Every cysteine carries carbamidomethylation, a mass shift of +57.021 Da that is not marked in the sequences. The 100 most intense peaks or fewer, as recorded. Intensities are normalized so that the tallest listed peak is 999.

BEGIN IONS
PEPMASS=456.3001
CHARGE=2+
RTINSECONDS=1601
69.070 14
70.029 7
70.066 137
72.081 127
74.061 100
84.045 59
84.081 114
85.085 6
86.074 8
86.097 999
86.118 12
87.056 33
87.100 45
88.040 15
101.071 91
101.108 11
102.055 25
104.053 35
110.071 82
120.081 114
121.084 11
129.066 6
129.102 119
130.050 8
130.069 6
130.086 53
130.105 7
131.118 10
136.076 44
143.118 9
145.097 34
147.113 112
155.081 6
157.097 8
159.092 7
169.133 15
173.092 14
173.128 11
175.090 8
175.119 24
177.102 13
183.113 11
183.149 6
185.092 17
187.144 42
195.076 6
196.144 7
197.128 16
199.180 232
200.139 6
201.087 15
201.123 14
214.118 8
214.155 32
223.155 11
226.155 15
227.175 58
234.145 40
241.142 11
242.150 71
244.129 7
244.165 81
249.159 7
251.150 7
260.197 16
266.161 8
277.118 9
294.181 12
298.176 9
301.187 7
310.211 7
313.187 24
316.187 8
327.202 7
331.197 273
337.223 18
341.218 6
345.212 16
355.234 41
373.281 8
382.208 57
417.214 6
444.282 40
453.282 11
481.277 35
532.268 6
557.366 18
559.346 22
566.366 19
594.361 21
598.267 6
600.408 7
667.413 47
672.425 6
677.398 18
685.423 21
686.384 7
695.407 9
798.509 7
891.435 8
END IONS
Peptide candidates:
1) LLQIIPSK, 0.99
Modifications: none | Chemical formula: C43H78N10O11 | Theoretical neutral mass: 910.5852 Da | Precursor mass error: +0.5 ppm | Bond coverage: 7 of 7 | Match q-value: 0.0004 | Protein match: ABC transporter I family member 1, putative (PF3D7_0319700, O97278) | Organism: Plasmodium falciparum | Residues the ladder does not order: none
Assigned peaks: y1 = 147.113, y2 = 234.145, y3 = 331.197, y4 = 444.282, y5 = 557.366, y6 = 685.423, y7 = 798.509, b2 = 227.175, b3 = 355.234, y1-H2O = 129.102, y1-NH3 = 130.086, y3-H2O = 313.187, y6-H2O = 667.413, b3-H2O = 337.223, a2 = 199.180, int(PS-CO) = 157.097, int(PS) = 185.092, int(LQ-CO) = 214.155, int(LQ) = 242.150, int(IPS) = 298.176, Imm-P = 70.066, Imm-Q-NH3 = 84.045, Imm-K-NH3 = 84.081, Imm-L/I = 86.097, Imm-Q = 101.071, Imm-K = 101.108, Imm-K-NH3 M+1 = 85.085, Imm-L/I M+1 = 87.100

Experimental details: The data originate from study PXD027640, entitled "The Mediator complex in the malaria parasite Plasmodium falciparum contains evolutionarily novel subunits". The sample was obtained from Plasmodium falciparum 3D7. Conditions of this sample: strain: 3D7; genotype: PfMed31 HA-tagged; treatment: bait: PfMed31-HA. Protein cleavage by trypsin. Spectra were acquired on Q Exactive.